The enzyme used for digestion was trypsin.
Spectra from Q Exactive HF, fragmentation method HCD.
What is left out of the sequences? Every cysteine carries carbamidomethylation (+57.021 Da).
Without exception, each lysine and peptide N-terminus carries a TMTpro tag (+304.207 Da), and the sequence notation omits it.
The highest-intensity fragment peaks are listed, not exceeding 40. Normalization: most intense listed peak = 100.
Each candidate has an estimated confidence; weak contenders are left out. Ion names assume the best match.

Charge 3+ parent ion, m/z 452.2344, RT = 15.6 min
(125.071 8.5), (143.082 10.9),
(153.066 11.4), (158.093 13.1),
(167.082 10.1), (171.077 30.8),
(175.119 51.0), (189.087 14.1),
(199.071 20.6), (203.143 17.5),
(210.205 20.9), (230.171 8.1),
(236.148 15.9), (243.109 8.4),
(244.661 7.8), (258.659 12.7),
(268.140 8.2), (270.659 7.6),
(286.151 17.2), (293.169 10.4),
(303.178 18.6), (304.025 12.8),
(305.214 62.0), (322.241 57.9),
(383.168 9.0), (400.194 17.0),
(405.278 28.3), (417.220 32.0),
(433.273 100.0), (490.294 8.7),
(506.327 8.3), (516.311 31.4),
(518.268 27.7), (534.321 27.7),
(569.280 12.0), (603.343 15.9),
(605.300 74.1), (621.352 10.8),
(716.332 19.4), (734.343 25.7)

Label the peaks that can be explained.
y1 (175.119); y2 (303.178); y3 (417.220); y4 (518.268); y5 (605.300); y6 (734.343); b1 (433.273); b2 (534.321); b3 (621.352); y1-17 (158.093); y2-17 (286.151); y3-17 (400.194); y6-18 (716.332); b2-18 (516.311); b3-18 (603.343); a1 (405.278); a2 (506.327); int(TS-18) (171.077); int(TS) (189.087); int(NQ) (243.109); cleaved tag (305.214)

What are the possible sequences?
  QTSESTNQR (99%)

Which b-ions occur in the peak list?
b1, b2 and b3.

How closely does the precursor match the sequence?
The calculated m/z is 452.2342, so the error is +0.3 ppm.